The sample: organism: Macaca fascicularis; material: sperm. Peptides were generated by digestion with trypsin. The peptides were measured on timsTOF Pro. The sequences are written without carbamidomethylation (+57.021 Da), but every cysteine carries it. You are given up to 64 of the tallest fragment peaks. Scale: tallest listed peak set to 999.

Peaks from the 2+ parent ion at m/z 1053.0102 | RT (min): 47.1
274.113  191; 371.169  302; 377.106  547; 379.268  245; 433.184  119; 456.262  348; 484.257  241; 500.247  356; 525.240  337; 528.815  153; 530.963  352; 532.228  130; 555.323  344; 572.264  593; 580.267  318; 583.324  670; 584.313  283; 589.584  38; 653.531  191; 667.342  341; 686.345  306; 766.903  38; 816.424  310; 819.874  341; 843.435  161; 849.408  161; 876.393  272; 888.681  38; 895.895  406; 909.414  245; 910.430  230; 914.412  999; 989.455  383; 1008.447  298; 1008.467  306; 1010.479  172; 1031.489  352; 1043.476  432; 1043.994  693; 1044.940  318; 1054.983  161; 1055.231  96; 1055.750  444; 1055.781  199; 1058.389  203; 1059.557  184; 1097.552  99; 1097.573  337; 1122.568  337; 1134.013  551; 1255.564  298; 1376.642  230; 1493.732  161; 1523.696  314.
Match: CPLLVESQGLVQEQYEGR, highly likely
Mods: only the fixed ones; Calculated mass: 2104.0259 Da; Precursor error: -9.5 ppm; Matched intensity: 22%; Bonds covered: 5 of 17; Residues whose order the peaks leave open: C1-L3, E6-L10, Q12-R18
Identified fragments:
371.169 b3
456.262 a4
484.257 b4
583.324 b5
909.414 y7
910.430 b8-NH3
1008.467 y8
1043.994 parent-H2O 2+
1097.573 b10
1376.642 y12-NH3